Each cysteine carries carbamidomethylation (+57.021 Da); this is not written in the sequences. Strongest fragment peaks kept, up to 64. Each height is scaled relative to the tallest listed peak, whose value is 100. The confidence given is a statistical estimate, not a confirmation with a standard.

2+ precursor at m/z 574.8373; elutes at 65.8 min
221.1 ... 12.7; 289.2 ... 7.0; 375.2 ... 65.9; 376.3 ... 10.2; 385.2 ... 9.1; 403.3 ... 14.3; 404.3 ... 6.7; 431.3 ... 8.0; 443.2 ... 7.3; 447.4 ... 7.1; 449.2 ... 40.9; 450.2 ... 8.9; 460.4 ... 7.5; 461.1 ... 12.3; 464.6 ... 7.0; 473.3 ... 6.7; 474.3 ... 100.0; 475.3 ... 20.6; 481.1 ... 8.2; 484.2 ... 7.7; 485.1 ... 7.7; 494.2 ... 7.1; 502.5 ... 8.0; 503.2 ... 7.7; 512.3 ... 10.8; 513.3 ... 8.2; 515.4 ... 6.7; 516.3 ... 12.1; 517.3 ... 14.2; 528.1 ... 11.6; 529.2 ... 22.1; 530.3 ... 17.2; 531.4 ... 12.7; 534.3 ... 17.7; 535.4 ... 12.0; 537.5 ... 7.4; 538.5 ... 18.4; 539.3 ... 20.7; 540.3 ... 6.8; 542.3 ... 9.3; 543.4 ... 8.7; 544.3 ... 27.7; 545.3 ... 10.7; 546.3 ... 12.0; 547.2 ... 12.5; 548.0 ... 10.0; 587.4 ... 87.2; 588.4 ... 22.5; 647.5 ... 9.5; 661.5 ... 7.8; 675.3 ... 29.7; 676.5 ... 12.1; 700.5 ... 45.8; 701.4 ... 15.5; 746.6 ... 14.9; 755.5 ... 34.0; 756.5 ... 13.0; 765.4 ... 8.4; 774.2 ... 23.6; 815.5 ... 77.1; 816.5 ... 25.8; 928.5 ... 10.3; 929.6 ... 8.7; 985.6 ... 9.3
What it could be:
1) YGIDLLVSLR	99%
Modifications: none
Formula: C53H89N13O15
Monoisotopic mass: 1147.6601 Da
Mass error: -0.1 ppm
Matched intensity: 57%
Bonds covered: 7 of 9
Source protein: Flagellum attachment zone protein 3 (TCDM_03809, V5BSM8)
Residues: 257-266
Neutral mass: 1147.660 Da
Fragment ions:
221.1 ... 12.7 = b2; 289.2 ... 7.0 = n/a; 375.2 ... 65.9 = y3; 376.3 ... 10.2 = y3 M+1; 385.2 ... 9.1 = n/a; 403.3 ... 14.3 = n/a; 404.3 ... 6.7 = n/a; 431.3 ... 8.0 = n/a; 443.2 ... 7.3 = n/a; 447.4 ... 7.1 = n/a; 449.2 ... 40.9 = b4; 450.2 ... 8.9 = b4 M+1; 460.4 ... 7.5 = n/a; 461.1 ... 12.3 = n/a; 464.6 ... 7.0 = n/a; 473.3 ... 6.7 = n/a; 474.3 ... 100.0 = y4; 475.3 ... 20.6 = y4 M+1; 481.1 ... 8.2 = n/a; 484.2 ... 7.7 = n/a; 485.1 ... 7.7 = n/a; 494.2 ... 7.1 = n/a; 502.5 ... 8.0 = n/a; 503.2 ... 7.7 = n/a; 512.3 ... 10.8 = n/a; 513.3 ... 8.2 = n/a; 515.4 ... 6.7 = n/a; 516.3 ... 12.1 = n/a; 517.3 ... 14.2 = n/a; 528.1 ... 11.6 = n/a; 529.2 ... 22.1 = n/a; 530.3 ... 17.2 = n/a; 531.4 ... 12.7 = n/a; 534.3 ... 17.7 = a5; 535.4 ... 12.0 = n/a; 537.5 ... 7.4 = n/a; 538.5 ... 18.4 = n/a; 539.3 ... 20.7 = n/a; 540.3 ... 6.8 = n/a; 542.3 ... 9.3 = n/a; 543.4 ... 8.7 = n/a; 544.3 ... 27.7 = b5-H2O; 545.3 ... 10.7 = b5-H2O M+1; 546.3 ... 12.0 = n/a; 547.2 ... 12.5 = n/a; 548.0 ... 10.0 = n/a; 587.4 ... 87.2 = y5; 588.4 ... 22.5 = y5 M+1; 647.5 ... 9.5 = n/a; 661.5 ... 7.8 = n/a; 675.3 ... 29.7 = b6; 676.5 ... 12.1 = b6 M+1; 700.5 ... 45.8 = y6; 701.4 ... 15.5 = y6 M+1; 746.6 ... 14.9 = n/a; 755.5 ... 34.0 = n/a; 756.5 ... 13.0 = n/a; 765.4 ... 8.4 = n/a; 774.2 ... 23.6 = n/a; 815.5 ... 77.1 = y7; 816.5 ... 25.8 = y7 M+1; 928.5 ... 10.3 = y8; 929.6 ... 8.7 = n/a; 985.6 ... 9.3 = y9

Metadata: Source organism: Trypanosoma cruzi Dm28c. The sample: strain: Dm28c; genotype: wild type. enzyme=trypsin. Mass spectrometer: LTQ Orbitrap XL ETD. Fragment tolerance: 0.5 m/z.